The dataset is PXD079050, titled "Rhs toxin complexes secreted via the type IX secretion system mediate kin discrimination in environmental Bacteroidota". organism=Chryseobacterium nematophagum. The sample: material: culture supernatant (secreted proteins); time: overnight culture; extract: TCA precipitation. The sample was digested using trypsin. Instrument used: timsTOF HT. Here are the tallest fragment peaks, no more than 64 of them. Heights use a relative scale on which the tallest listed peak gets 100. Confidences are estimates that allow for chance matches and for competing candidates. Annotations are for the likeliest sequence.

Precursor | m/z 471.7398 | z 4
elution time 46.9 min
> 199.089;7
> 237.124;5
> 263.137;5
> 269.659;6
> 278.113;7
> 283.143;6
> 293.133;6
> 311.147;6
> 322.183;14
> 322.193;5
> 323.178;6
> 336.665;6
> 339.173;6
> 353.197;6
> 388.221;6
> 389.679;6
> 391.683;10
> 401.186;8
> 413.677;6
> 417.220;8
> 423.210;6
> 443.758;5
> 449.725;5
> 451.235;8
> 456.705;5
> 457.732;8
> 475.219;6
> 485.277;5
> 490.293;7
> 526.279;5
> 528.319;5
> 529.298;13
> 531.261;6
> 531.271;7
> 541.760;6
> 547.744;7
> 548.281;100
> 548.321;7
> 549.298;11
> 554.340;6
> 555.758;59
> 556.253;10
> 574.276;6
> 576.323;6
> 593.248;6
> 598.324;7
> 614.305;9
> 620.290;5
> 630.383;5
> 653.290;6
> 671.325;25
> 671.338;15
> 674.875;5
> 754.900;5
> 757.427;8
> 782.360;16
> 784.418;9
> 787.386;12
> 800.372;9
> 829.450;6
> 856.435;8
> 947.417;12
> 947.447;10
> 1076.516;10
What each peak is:
322.183 → y2 +FR
451.235 → y3 +E
548.281 → y4 +P
549.298 → y9++
311.147 → b2 +YF
787.386 → b6
555.758 → b9++ +HAD
531.261 → y4-NH3
757.427 → y6-NH3
293.133 → b2-H2O
283.143 → a2
322.193 → int. LHA
Top hit: YFEPHLHADLLPEFR
Match confidence: 0.90
Close rivals: none
PTMs: none
Molecular formula: C90H126N22O23
Calculated monoisotopic mass: 1882.9366 Da
Mass error: -3.5 ppm
Share of listed intensity explained: 38%
Protein match: Urocanate hydratase (hutU, A0A3M7TKG7)
Protein positions: 50-64
Observed mass: 1882.930 Da
Stretches of unproven order: Y1-F2, E3-L6, H7-D9, F14-R15